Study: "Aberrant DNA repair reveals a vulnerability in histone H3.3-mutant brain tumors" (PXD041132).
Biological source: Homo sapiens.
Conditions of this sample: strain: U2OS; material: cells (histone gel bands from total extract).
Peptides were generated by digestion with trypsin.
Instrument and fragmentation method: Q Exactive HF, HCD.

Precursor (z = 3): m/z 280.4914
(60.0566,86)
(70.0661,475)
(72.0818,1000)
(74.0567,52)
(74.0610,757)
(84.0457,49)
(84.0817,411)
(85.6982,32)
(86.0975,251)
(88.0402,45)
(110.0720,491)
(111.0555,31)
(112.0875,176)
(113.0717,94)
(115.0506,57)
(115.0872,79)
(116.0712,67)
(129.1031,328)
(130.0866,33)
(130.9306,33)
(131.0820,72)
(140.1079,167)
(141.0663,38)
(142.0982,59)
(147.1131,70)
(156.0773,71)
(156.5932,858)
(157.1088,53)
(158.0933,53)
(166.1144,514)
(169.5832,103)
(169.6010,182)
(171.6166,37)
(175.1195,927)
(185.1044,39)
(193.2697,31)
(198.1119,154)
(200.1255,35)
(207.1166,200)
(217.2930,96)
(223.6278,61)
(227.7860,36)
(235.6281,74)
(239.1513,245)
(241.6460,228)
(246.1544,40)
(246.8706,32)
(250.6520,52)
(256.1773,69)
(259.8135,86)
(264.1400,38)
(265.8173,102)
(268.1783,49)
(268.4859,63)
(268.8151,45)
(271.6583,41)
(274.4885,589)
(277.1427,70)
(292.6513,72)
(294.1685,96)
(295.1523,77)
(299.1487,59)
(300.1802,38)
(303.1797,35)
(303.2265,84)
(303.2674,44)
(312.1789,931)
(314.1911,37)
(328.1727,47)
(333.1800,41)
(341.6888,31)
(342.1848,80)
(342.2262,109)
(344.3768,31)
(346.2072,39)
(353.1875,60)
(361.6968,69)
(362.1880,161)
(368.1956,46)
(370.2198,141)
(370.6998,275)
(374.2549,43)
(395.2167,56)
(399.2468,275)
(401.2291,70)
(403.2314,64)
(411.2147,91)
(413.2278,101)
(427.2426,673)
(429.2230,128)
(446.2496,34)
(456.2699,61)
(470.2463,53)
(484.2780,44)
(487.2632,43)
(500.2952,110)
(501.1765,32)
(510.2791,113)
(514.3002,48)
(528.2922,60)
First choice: VRGGGTHR
Estimated confidence: confident, 99%
PTMs: none | Formula: C33H58N16O10 | Matched intensity: 62% | Protein match: Large ribosomal subunit protein uL4 (RPL4, P36578) | Species: Homo sapiens | Order not fixed by the main ion series: none
Identified fragments: 72.0818: imm(V), 74.0610: imm(T), 110.0720: imm(H), 112.0875: imm(R-NH3), 115.0506: int. GG, 156.5932: y2^2, 157.1088: y1-H2O, 158.0933: y1-NH3, 175.1195: y1, 198.1119: y3-H2O^2, 207.1166: y3^2, 235.6281: y4^2, 239.1513: b2-NH3, 256.1773: b2, 264.1400: y5^2, 274.4885: parent-H2O^3, 292.6513: y6^2, 294.1685: y2-H2O, 295.1523: y2-NH3, 312.1789: y2, 328.1727: int. RGGG, 333.1800: b7^2, 342.2262: a4, 361.6968: y7-H2O^2, 362.1880: y7-NH3^2, 370.2198: b4, 370.6998: y7^2, 395.2167: y3-H2O, 399.2468: a5, 413.2278: y3, 427.2426: b5, 470.2463: y4, 500.2952: a6, 510.2791: b6-H2O, 528.2922: b6